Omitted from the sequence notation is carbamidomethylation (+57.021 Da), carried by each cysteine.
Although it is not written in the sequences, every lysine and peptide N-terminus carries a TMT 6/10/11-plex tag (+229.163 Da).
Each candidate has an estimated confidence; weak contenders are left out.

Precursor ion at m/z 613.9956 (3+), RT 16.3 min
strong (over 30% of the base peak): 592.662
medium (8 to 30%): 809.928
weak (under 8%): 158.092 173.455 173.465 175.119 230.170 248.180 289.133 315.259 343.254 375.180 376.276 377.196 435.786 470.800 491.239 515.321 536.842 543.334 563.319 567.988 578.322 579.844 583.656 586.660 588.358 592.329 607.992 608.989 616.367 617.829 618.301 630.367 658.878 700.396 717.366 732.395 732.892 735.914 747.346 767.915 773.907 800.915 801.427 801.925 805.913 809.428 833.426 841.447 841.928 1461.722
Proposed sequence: LAEKEETGM(+15.99)AMR (0.90)
Calculated monoisotopic mass: 1838.9636 Da | Error: +0.7 ppm | Explained intensity: 60% | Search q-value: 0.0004 | Species: Homo sapiens | Order not shown by the fragments: A2-E3, K4-E5
Labelled peaks:
mz,ion
175.119,y1
377.196,y3
343.254,b1
543.334,b3
515.321,b5++
579.844,b6++
630.367,b7++
658.878,b8++
732.395,b9++
767.915,b10++
833.426,b11++
158.092,y1-NH3
289.133,y2-NH3
618.301,y6-CH4SO
747.346,y7-CH4SO
315.259,a1
592.662,prec-CH4SO+++
607.992,prec-H2O+++
230.170,whole tag
732.892,b9++ isotope

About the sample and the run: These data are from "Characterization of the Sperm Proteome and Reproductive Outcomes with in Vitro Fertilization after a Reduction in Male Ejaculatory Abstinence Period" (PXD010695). The specimen is from Homo sapiens. Sample details: material: sperm from semen; clinical group: normal. Enzyme used for proteolysis: trypsin. Instrument = Orbitrap Fusion; fragmentation = HCD.